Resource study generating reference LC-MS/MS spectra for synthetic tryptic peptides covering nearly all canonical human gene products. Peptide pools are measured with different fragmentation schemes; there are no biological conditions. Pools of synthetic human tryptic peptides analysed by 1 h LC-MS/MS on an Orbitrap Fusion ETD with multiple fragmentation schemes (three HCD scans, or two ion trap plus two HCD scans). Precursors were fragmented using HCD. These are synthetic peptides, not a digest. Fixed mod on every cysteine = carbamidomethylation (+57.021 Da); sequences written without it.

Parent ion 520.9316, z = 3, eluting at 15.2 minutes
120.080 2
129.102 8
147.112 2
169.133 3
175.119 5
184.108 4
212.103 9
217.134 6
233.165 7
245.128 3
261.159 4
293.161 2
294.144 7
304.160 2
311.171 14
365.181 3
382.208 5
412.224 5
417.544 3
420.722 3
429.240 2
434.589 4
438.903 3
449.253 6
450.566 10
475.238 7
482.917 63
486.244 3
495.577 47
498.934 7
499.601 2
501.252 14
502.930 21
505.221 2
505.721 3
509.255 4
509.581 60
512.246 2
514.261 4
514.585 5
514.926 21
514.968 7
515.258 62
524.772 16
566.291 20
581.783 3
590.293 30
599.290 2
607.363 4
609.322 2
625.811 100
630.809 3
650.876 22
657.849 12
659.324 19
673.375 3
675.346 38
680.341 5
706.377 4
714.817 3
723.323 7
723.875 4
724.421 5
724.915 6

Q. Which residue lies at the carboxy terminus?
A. Arginine, i.e. R.

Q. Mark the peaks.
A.
ion	m/z
y(1)	175.12
y(8) 2+	475.24
y(9) 2+	524.77
y(10) 2+	590.29
y(11) 2+	625.81
y(11) 3+	417.54
y(12) 2+	675.35
y(12) 3+	450.57
y(13) 2+	723.88
y(13) 3+	482.92
b(2)	212.10
b(3)	311.17
b(4)	382.21
y(10)-NH3 2+	581.78
b(3)-H2O	293.16
b(3)-NH3	294.14
b(4)-NH3	365.18
a(2)	184.11
precursor-H2O 3+	514.93
precursor-NH3 3+	515.26

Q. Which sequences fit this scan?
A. NPVAMVHARDGTHR (confident)